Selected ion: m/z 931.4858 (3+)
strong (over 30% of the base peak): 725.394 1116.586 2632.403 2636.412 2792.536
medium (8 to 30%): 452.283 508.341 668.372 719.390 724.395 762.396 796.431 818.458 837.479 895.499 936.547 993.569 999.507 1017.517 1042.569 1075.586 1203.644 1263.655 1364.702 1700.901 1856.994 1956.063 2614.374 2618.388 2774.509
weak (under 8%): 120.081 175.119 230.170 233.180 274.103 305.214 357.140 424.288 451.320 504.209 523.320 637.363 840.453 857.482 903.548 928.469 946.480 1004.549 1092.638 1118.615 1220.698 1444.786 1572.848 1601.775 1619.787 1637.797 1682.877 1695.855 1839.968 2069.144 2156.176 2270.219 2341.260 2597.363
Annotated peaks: {"451.320": "y1", "508.341": "y2", "668.372": "y3", "725.394": "y4", "796.431": "y5", "895.499": "y6", "1042.569": "y7", "762.396": "b5", "946.480": "b7", "1017.517": "b8", "1116.586": "b9", "1263.655": "b10", "1364.702": "b11", "1637.797": "b14", "928.469": "b7-H2O", "999.507": "b8-H2O", "1619.787": "b14-H2O", "274.103": "int TGD", "120.081": "F immonium", "305.214": "whole tag"}
Best candidate: [TMTpro]-PGSSEPSAVFTGDTLFVAGC[Carbamidomethyl]GK[TMTpro], probability 99%
Theoretical neutral mass: 2791.4348 Da
Error: +0.3 ppm
Matched intensity: 36%
Species: Rattus norvegicus
Order not fixed by the main ion series: P1-E5, P6-S7, G12-T14

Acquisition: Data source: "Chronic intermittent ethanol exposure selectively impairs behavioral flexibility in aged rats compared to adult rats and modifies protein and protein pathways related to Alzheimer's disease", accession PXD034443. The sample derives from Rattus norvegicus. Conditions of this sample: material: hippocampus; time: aged (70 weeks old at start); tmt mix: ethanol gavage and water gavage rats; fraction: 4. Enzymatic digestion was performed using trypsin. Acquisition was done on Q Exactive HF.